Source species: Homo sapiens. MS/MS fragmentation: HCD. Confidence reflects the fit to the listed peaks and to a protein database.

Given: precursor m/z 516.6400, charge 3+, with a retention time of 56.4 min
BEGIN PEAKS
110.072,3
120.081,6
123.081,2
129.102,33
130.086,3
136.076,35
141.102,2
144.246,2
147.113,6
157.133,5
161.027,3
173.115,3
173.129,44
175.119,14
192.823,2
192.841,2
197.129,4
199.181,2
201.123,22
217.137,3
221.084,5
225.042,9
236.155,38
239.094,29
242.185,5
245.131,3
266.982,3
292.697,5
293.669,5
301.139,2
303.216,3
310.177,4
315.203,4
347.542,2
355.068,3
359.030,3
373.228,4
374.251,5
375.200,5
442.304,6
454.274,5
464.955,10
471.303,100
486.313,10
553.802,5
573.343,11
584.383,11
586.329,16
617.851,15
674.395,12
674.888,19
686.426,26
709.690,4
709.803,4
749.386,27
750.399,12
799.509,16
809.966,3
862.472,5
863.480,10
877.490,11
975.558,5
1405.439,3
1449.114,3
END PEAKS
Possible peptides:
#1 LLSKMLIYDPAKR	low, 60%
#2 LSLKMLIYDPAKR	low, 40%
The peaks leave doubt about the order of one residue pair.
Assigned peaks (best match): y1 at 175.119; y2 at 303.216; y3 at 374.251; y4 at 471.303; y4(2+) at 236.155; y5 at 586.329; y5(2+) at 293.669; y6 at 749.386; y6(2+) at 375.200; y7 at 862.472; y8 at 975.558; y9(2+) at 553.802; y10(2+) at 617.851; b4 at 442.304; b5 at 573.343; b6 at 686.426; b7 at 799.509; y4-NH3 at 454.274; a2 at 199.181; internal LS-CO at 173.129; internal LS at 201.123; internal ML-CO at 217.137; internal ML at 245.131; internal KML at 373.228; internal KMLI at 486.313; imm(Y) at 136.076